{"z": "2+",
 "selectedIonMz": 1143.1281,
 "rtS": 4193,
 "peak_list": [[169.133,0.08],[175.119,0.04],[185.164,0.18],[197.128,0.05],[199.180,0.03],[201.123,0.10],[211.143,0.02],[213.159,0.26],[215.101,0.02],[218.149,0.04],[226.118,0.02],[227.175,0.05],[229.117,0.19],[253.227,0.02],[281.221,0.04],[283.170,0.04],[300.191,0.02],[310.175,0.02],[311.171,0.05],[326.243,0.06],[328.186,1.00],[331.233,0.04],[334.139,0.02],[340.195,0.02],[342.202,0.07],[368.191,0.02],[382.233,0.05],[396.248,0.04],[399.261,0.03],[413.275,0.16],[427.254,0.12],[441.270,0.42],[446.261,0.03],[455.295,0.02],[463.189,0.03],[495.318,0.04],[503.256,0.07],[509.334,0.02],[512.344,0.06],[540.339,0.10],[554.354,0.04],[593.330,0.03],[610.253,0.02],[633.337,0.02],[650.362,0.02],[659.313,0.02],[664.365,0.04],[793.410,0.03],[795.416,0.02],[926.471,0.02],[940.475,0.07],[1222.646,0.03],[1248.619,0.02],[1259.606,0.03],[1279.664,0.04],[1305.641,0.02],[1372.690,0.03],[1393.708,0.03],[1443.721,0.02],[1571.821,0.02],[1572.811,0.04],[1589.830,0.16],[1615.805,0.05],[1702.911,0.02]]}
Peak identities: none made
Interpretation: unidentified
Measured neutral mass: 2284.242 Da

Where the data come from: Protein cleavage by trypsin. The technique used to fragment the peptides was HCD.